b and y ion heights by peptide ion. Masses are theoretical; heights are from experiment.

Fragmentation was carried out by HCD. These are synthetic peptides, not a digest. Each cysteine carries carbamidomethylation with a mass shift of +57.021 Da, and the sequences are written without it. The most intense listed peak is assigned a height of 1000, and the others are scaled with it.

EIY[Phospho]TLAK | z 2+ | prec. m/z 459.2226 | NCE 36
147.113,690 "y1"
218.150,1000 "y2"
243.134,40 "b2"
331.234,340 "y3"
394.701,40 "y6²⁺"
432.282,330 "y4"
486.164,40 "b3"
675.311,750 "y5"
788.395,30 "y6"

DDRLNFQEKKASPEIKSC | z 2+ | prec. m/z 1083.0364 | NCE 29
394.175,333 "y3"
507.260,200 "y4"
733.355,333 "y6"
820.387,200 "y7"
829.910,133 "b14²⁺"
886.452,467 "b15²⁺"
891.424,133 "y8"
950.500,1000 "b16²⁺"
968.009,267 "y16²⁺"
994.016,400 "b17²⁺"
1018.459,133 "b8"
1019.519,133 "y9"
1025.523,533 "y17²⁺"
1146.554,133 "b9"
1147.614,133 "y10"
1274.649,200 "b10"
1345.686,200 "b11"
1432.718,200 "b12"
1658.813,133 "b14"
1771.897,67 "b15"

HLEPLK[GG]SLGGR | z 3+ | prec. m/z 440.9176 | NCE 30
175.119,50 "y1"
232.140,30 "y2"
251.150,230 "b2"
289.162,350 "y3"
366.212,60 "y6²⁺"
380.193,330 "b3"
402.246,300 "y4"
416.737,30 "b6²⁺"
460.253,30 "b7²⁺"
471.280,90 "y8²⁺"
477.246,100 "b4"
489.278,1000 "y5"
545.306,10 "b9²⁺"
590.330,220 "b5"
592.343,20 "y10²⁺"
731.416,110 "y6"
844.500,10 "y7"

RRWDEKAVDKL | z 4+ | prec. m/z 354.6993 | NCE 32
132.102,80 "y1"
157.108,40 "b2²⁺"
250.148,10 "b3²⁺"
260.197,120 "y2"
307.662,1000 "b4²⁺"
313.210,20 "b2"
314.835,130 "b7³⁺"
347.858,10 "b8³⁺"
372.183,210 "b5²⁺"
375.224,160 "y3"
386.200,20 "b9³⁺"
428.898,50 "b10³⁺"
436.230,360 "b6²⁺"
471.749,130 "b7²⁺"
474.292,70 "y4"
499.289,20 "b3"
521.283,70 "b8²⁺"
545.329,50 "y5"
578.797,170 "b9²⁺"
614.316,40 "b4"
743.358,20 "b5"

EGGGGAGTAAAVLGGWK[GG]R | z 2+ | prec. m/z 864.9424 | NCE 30
175.119,110 "y1"
187.071,20 "b2"
244.093,20 "b3"
301.114,10 "b4"
358.136,30 "b5"
417.257,80 "y2"
429.173,90 "b6"
486.194,30 "b7"
587.242,40 "b8"
603.336,70 "y3"
622.349,10 "y11²⁺"
650.860,20 "y12²⁺"
658.279,70 "b9"
660.358,210 "y4"
686.378,20 "y13²⁺"
714.889,20 "y14²⁺"
717.379,1000 "y5"
729.316,100 "b10"
743.400,30 "y15²⁺"
771.910,40 "y16²⁺"
800.353,90 "b11"
830.463,1000 "y6"
899.422,90 "b12"
929.532,660 "y7"
1000.569,810 "y8"
1012.506,30 "b13"
1071.606,840 "y9"
1142.643,640 "y10"
1243.691,250 "y11"
1300.712,480 "y12"
1371.749,90 "y13"
1428.771,30 "y14"

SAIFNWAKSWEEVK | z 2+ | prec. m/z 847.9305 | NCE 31
147.113,510 "y1"
159.076,240 "b2"
246.181,650 "y2"
272.160,1000 "b3"
375.224,170 "y3"
419.229,130 "b4"
504.266,220 "y4"
533.272,140 "b5"
581.798,90 "y9²⁺"
638.820,260 "y10²⁺"
660.822,50 "b11²⁺"
690.346,220 "y5"
712.354,720 "y11²⁺"
719.351,180 "b6"
725.344,60 "b12²⁺"
768.896,430 "y12²⁺"
774.878,20 "b13²⁺"
777.378,700 "y6"
790.388,110 "b7"
804.414,80 "y13²⁺"
905.473,560 "y7"
976.510,970 "y8"
1005.515,120 "b9"
1162.589,640 "y9"
1191.595,50 "b10"
1276.632,630 "y10"
1320.637,80 "b11"
1423.700,490 "y11"
1449.680,160 "b12"
1536.785,50 "y12"
1548.748,100 "b13"

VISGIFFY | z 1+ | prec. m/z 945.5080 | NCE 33
182.081,50 "y1"
213.160,380 "b2"
300.192,100 "b3"
329.150,310 "y2"
357.213,1000 "b4"
470.297,290 "b5"
476.218,50 "y3"
617.366,110 "b6"
764.434,40 "b7"

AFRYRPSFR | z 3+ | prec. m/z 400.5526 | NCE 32
175.119,475 "y1"
219.113,85 "b2"
253.640,186 "y4²⁺"
322.187,136 "y2"
331.690,68 "y5²⁺"
347.693,356 "b5²⁺"
375.214,203 "b3"
396.219,17 "b6²⁺"
409.219,339 "y3"
413.222,542 "y6²⁺"
439.735,169 "b7²⁺"
491.272,34 "y7²⁺"
506.272,1000 "y4"
513.269,68 "b8²⁺"
538.277,34 "b4"

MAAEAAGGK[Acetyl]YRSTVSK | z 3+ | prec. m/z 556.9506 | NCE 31
147.113,80 "y1"
203.085,410 "b2"
234.145,230 "y2"
274.122,200 "b3"
333.213,40 "y3"
403.165,40 "b4"
521.293,20 "y5"
534.296,50 "y9²⁺"
562.807,410 "y10²⁺"
598.325,550 "y11²⁺"
633.844,930 "y12²⁺"
677.394,20 "y6"
698.365,480 "y13²⁺"
733.884,1000 "y14²⁺"
769.402,570 "y15²⁺"
840.457,80 "y7"
1010.563,30 "y8"
1067.584,70 "y9"
1124.606,210 "y10"
1195.643,90 "y11"
1266.680,50 "y12"

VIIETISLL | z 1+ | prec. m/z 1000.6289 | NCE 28
213.160,389 "b2"
245.186,37 "y2"
326.244,407 "b3"
332.218,56 "y3"
445.302,37 "y4"
455.286,481 "b4"
546.350,74 "y5"
556.334,1000 "b5"
669.418,278 "b6"
675.392,37 "y6"
756.450,315 "b7"
869.534,56 "b8"

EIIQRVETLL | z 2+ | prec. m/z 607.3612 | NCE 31
132.102,364 "y1"
243.134,404 "b2"
245.186,313 "y2"
356.218,61 "b3"
485.272,51 "b8²⁺"
640.378,121 "b5"
730.446,252 "y6"
739.446,101 "b6"
858.504,565 "y7"
868.489,545 "b7"
969.536,939 "b8"
971.588,1000 "y8"
1082.620,283 "b9"